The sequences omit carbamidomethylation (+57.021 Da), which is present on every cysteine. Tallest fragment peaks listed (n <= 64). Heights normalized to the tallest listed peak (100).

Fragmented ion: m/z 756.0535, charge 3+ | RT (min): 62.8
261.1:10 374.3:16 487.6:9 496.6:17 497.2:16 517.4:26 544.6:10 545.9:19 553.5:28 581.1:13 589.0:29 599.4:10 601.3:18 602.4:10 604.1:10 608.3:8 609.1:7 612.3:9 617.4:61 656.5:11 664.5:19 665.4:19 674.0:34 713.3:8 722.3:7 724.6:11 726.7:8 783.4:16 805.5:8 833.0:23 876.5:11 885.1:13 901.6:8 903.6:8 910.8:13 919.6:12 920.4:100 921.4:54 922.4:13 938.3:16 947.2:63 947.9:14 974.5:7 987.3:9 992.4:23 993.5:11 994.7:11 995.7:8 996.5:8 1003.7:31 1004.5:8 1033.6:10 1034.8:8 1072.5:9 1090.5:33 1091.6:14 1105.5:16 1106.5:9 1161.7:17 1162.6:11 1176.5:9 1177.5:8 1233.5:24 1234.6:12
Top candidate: FQSGSSAQQAIAGLN[Deamidated]GFNILNK - very likely, 95%
PTMs: deamidation on N15
Precursor mass error: -0.1 ppm
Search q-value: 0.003
Peak identities: 920.4 = y8 | 947.2 = b19^2 | 617.4 = b13^2 | 674.0 = b14^2 | 1090.5 = y10 | 1003.7 = b20^2 | 589.0 = b12^2 | 553.5 = b11^2 | 517.4 = y9^2 | 1233.5 = b13 | 992.4 = b10 | 545.9 = y10^2 | 601.3 = y5 | 1161.7 = y11 | 1105.5 = b11 | 374.3 = y3 | 1091.6 = y10 iso1 | 1234.6 = b13 iso1 | 1162.6 = y11 iso1 | 993.5 = b10 iso1 | 1033.6 = y9 | 261.1 = y2 | 1072.5 = y10-H2O | 1176.5 = b12 | 1106.5 = b11 iso1 | 608.3 = b13-H2O^2 | 805.5 = y7 | 1177.5 = b12 iso1 | 722.3 = b15-H2O^2 | 974.5 = b10-H2O

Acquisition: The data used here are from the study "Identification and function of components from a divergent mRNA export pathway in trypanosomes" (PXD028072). The sample comes from Trypanosoma cruzi Dm28c. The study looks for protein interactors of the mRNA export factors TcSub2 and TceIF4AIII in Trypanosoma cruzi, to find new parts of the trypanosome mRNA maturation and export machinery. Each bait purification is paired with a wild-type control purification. Sample details: strain: Dm28c; treatment: pull-down bait TcSub2. Proteolytic enzyme: trypsin. Acquired on LTQ Orbitrap XL ETD. The fragment scans are low resolution (about ±0.5 m/z).